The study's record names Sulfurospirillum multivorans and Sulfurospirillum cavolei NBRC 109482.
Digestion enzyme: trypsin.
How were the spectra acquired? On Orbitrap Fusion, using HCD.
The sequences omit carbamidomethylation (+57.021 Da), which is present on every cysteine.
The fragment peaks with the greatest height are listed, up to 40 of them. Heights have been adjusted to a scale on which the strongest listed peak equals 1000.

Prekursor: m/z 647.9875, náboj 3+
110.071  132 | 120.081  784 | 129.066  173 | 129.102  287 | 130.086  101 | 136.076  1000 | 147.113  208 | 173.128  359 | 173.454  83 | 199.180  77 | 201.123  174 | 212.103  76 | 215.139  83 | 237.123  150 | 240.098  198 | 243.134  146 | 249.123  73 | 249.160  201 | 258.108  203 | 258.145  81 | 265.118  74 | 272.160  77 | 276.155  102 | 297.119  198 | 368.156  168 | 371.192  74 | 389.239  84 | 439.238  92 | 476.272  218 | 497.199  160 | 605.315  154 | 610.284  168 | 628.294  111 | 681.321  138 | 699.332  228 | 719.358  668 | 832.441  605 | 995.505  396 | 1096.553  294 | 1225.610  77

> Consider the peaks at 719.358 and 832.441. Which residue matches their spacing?
gap=113.083; residue=leucine or isoleucine (L/I); residue mass=113.084

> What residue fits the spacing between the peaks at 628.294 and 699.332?
A residue mass of 71.037, that of alanine (A), matches the observed gap of 71.038.

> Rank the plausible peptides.
EQGAELAFTYLNESLEK
Estimated confidence: 0.99

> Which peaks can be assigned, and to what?
120.081 = F immonium, 129.066 = GA internal, 129.102 = y1-H2O, 130.086 = y1-NH3, 136.076 = Y immonium, 147.113 = y1, 173.128 = SL-CO internal, 201.123 = SL internal, 215.139 = EL-CO internal, 237.123 = TY-CO internal, 240.098 = b2-H2O, 243.134 = EL internal, 249.123 = FT internal, 258.108 = b2, 258.145 = y2-H2O, 265.118 = TY internal, 276.155 = y2, 297.119 = b3-H2O, 368.156 = b4-H2O, 371.192 = GAEL internal, 389.239 = y3, 476.272 = y4, 497.199 = b5-H2O, 605.315 = y5, 610.284 = b6-H2O, 628.294 = b6, 681.321 = b7-H2O, 699.332 = b7, 719.358 = y6, 832.441 = y7, 995.505 = y8, 1096.553 = y9, 1225.610 = y10-H2O

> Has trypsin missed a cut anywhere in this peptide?
None.

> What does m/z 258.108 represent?
Assignment for m/z 258.108: b2, i.e. the first 2 residues (EQ), charge 1+.

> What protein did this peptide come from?
Enoyl-[acyl-carrier-protein] reductase [NADH] (CFH80_04650, A0A2D3WHB9, Sulfurospirillum cavolei), residues 29 to 45; the same sequence is also encoded elsewhere (other genes: 1).

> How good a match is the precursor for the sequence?
Since the calculated m/z is 647.9862, the error works out to +2.0 ppm.